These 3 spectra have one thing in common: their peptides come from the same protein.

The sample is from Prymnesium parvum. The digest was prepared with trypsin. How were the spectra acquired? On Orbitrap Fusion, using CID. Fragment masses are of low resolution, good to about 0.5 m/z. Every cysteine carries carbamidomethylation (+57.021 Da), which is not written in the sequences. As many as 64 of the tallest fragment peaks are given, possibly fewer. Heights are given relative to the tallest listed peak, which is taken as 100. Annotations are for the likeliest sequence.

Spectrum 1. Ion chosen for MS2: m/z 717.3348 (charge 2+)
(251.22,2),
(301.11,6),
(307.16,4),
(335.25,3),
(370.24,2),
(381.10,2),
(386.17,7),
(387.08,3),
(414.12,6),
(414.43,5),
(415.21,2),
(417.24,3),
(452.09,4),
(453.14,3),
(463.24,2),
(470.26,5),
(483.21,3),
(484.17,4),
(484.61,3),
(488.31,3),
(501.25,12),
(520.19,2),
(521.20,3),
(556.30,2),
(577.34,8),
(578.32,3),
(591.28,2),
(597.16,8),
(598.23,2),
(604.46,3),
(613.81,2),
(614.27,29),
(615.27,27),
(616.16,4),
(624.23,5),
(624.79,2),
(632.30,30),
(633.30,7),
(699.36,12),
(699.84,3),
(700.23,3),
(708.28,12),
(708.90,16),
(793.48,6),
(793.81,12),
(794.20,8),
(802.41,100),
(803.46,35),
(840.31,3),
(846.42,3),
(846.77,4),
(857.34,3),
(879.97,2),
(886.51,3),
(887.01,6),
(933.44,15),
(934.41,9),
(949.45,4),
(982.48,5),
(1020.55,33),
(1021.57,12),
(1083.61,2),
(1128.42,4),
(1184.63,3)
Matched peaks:
  335.25 y3 +STK
  463.24 y5 +GA
  520.19 y6 +G
  577.34 y7 +G
  802.41 y9 +PQ
  933.44 y10 +M
  1020.55 y11 +S
  301.11 b3 +ADN
  414.12 b4 +L
  501.25 b5 +S
  632.30 b6 +M
  857.34 b8 +PQ
  483.21 b5-H2O
  484.17 b5-NH3
  614.27 b6-H2O
  840.31 b8-NH3
  386.17 a4
  708.28 p-H2O^2
  578.32 y7 M+1
  633.30 b6 M+1
  803.46 y9 M+1
  934.41 y10 M+1
  1021.57 y11 M+1
Top candidate: ADNLSMPQGGGASTK
Match probability: 0.99

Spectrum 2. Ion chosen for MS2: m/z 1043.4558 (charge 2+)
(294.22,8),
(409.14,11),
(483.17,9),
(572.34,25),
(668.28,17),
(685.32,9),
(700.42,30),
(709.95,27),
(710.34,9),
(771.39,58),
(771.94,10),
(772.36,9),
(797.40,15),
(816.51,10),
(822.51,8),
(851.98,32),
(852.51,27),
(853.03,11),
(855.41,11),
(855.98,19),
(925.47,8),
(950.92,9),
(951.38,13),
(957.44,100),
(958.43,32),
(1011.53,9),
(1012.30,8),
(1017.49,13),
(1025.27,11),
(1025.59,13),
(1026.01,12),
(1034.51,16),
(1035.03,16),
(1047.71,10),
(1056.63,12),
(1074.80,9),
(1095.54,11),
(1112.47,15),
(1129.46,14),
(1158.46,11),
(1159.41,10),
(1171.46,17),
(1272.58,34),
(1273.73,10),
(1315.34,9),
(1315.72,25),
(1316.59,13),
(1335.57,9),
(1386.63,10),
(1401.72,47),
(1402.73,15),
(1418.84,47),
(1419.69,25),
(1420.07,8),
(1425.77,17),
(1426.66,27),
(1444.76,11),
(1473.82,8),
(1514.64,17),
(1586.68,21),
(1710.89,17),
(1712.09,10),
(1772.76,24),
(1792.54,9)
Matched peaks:
  294.22 y2 +FK
  409.14 y3 +D
  572.34 y4 +Y
  700.42 y5 +Q
  771.39 y6 +A
  957.44 y7 +W
  1056.63 y8 +V
  1171.46 y9 +D
  1272.58 y10 +T
  1401.72 y11 +E
  1586.68 y13 +NA
  1772.76 y15 +GE
  951.38 y16^2 +Q
  685.32 b7
  1129.46 b11
  1386.63 b13 +WA
  1514.64 b14 +Q
  483.17 b5-NH3
  668.28 b7-NH3
  797.40 b8-NH3
  1112.47 b11-NH3
  1034.51 p-H2O^2
  958.43 y7 M+1
  1273.73 y10 M+1
  1402.73 y11 M+1
Top candidate: NAQGENAETDVWAQYDFK
Match probability: 0.99

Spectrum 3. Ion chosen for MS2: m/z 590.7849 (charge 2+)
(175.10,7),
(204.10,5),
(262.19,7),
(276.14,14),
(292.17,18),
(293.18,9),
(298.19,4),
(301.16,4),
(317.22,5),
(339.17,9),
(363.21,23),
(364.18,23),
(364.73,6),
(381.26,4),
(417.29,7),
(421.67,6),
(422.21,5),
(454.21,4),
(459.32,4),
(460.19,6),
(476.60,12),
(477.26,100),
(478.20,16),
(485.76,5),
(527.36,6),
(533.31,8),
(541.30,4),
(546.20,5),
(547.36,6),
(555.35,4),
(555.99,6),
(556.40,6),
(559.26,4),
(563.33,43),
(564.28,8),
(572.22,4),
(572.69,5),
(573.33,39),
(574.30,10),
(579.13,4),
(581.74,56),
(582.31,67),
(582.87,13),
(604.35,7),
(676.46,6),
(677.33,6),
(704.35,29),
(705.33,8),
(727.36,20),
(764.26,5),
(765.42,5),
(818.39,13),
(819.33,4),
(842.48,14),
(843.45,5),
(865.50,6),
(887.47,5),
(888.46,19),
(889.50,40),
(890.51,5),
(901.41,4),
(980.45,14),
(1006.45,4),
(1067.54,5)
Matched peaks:
  175.10 y1 +R
  262.19 y2 +S
  363.21 y3 +T
  477.26 y4 +N
  727.36 y6 +HI
  364.18 y6^2
  842.48 y7 +D
  485.76 y8^2 +Q
  339.17 b3 +[Gln->pyro-Glu]-QVQ
  454.21 b4 +D
  704.35 b6 +HI
  818.39 b7 +N
  1006.45 b9 +TS
  459.32 y4-H2O
  901.41 b8-H2O
  573.33 y5-NH3 or b5-H2O
  581.74 p-H2O^2
  478.20 y4 M+1
  705.33 b6 M+1
  819.33 b7 M+1
  843.45 y7 M+1
Top candidate: [Gln->pyro-Glu]-QVQDHINTSR
Match probability: 0.99

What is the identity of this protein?
Uncharacterized protein (AB1Y20_009519, A0AB34K4G8).

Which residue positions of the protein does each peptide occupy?
NAQGENAETDVWAQYDFK (861-878), ADNLSMPQGGGASTK (1247-1261), QVQDHINTSR (1365-1374).

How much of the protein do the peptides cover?
Coverage 3% (43/1374 residues).